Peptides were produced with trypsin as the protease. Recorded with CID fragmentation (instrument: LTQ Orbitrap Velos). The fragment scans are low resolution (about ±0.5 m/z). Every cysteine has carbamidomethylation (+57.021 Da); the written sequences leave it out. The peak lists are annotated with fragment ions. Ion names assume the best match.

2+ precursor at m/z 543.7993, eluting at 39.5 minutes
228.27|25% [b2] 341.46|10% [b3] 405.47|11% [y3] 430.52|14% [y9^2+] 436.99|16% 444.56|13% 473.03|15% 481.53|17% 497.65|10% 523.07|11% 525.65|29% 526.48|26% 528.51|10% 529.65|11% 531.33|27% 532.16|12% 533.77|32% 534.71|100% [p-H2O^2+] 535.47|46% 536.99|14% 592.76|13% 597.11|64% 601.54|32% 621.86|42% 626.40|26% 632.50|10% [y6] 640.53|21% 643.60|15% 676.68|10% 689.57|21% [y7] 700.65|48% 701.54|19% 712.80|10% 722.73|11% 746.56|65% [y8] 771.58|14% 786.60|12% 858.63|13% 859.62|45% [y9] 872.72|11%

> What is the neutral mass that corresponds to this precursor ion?
1085.584 Da, obtained as 2 × (m/z − 1.00728).

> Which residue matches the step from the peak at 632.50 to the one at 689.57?
Gap: 57.07 | Match: glycine (G) | Residue mass: 57.02

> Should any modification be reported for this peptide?
Yes. To be listed: a heavy SILAC label on R11.

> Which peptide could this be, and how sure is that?
LNIGGGGLGYR(+10)
Chance of being right: 99%

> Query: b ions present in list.
b2 and b3.

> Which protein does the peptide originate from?
ATP-dependent RNA helicase DDX42 (DDX42, Q86XP3), residues 651 to 661.

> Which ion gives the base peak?
m/z 534.71 corresponds to p-H2O^2+, i.e. the whole peptide after loss of water.

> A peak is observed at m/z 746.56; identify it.
At m/z 746.56 the ion is y8, which denotes the last 8 residues (GGGGLGYR), charge 1+.